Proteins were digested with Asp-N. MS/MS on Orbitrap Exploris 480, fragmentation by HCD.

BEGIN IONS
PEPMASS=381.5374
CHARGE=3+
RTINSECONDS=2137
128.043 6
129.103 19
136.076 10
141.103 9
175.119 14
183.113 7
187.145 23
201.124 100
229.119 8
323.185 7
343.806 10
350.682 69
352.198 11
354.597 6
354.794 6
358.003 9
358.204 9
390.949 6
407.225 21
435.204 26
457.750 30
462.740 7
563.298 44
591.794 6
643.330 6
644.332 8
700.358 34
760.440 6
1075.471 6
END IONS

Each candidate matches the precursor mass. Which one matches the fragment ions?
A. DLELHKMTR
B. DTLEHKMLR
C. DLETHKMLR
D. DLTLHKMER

D (DLTLHKMER).

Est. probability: 99%
Peak annotations:
- y1, 175.119
- a2, 201.124
- b2, 229.119
- y5++, 350.682
- internal-TLH, 352.198
- y6++, 407.225
- y3, 435.204
- y7++, 457.750
- y4, 563.298
- y5, 700.358